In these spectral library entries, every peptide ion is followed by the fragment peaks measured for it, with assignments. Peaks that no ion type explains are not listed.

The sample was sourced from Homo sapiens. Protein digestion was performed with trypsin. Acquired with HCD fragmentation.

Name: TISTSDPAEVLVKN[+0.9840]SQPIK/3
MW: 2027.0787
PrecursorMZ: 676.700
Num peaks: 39
101.071 8 immonium Q
129.103 3 y1-H2O
130.086 3 y1-NH3
141.101 1 int(PA-CO)
147.113 5 y1
161.092 2 int(ST-CO)
169.097 3 int(PA)
171.076 2 int(ST-H2O)
173.129 2 int(IS-CO)
187.144 100 a2
189.087 7 int(ST)
201.124 2 int(IS)
215.139 17 b2
298.140 7 int(PAE)
302.172 2 b3
357.250 9 y3
391.145 4 int(STSD)
397.211 4 int(PAEV)
413.167 2 int(DPAE)
510.293 2 int(PAEVL)
572.340 5 y5
609.363 2 int(PAEVLV)
671.361 2 b13++
687.367 5 y6
712.412 25 y13++
769.929 3 y14++
813.438 6 y15++
815.463 7 y7
863.963 5 y16++
898.478 2 y17-H2O++
898.974 3 y17-NH3++
907.481 22 y17++
907.982 28 y17++ M+1
914.531 7 y8
1027.617 9 y9
1126.685 5 y10
1255.725 3 y11
1326.754 2 y12
1423.818 5 y13
Conf.: 95%

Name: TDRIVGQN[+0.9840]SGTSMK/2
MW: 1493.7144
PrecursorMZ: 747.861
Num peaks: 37
104.053 31 immonium M
129.102 78 y1-H2O
130.086 53 y1-NH3
147.113 100 y1
189.087 5 a2
217.082 6 b2
278.153 46 y2
356.157 26 b3-NH3
365.184 52 y3
373.182 24 b3
466.232 12 y4
469.240 14 b4-NH3
486.268 17 b4
523.256 12 y5
556.770 11 b11-H2O++
557.342 5 a5
565.776 6 b11++
585.335 37 b5
592.274 12 y6-H2O
600.284 19 b12-H2O++
609.298 6 b12++
610.286 75 y6
639.826 77 y12++
725.319 15 y7
738.860 55 precursor-H2O++
739.358 68 precursor-NH3++
770.415 21 b7
885.441 86 b8
910.396 32 y9
972.475 17 b9
1009.462 17 y10
1029.500 22 b10
1122.537 10 y11
1130.536 25 b11
1199.571 26 b12-H2O
1217.573 44 b12
1348.614 36 b13
Conf.: 99%

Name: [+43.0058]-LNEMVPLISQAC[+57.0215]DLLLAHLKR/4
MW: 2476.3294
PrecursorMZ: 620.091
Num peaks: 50
101.071 6 immonium Q
173.129 4 int(IS-CO)
175.119 17 y1
183.113 7 int(IS-H2O)
183.149 15 int(PL-CO)
198.087 3 int(SQ-H2O)
200.140 4 y3-NH3++
201.124 4 int(IS)
211.144 16 int(PL)
216.098 32 int(SQ)
232.074 4 int(AC[+57.0215])
276.064 4 int(C[+57.0215]D)
287.134 6 int(SQA)
303.214 7 y2
324.227 9 int(PLI)
347.102 3 int(AC[+57.0215]D)
389.149 6 int(C[+57.0215]DL)
411.259 6 int(PLIS)
416.298 6 y3
502.232 3 int(C[+57.0215]DLL)
531.223 25 b4
539.316 4 int(PLISQ)
539.839 4 y9++
553.357 19 y4
602.299 9 a5
610.356 3 int(PLISQA)
612.277 3 b5-H2O
613.264 10 b5-NH3
624.394 30 y5
630.292 94 b5
655.374 31 y11++
710.316 3 b6-NH3
710.891 5 y12-NH3++
719.403 10 y12++
727.344 34 b6
737.479 33 y6
762.920 54 y13++
810.455 3 y14-H2O++
812.429 7 a7
819.459 12 y14++
823.405 11 b7-NH3
840.430 100 b7
850.564 17 y7
924.529 6 y16++
936.492 3 b8-NH3
953.511 16 b8
963.646 9 y8
1078.670 9 y9
1238.701 5 y10
1309.735 4 y11
Conf.: 99%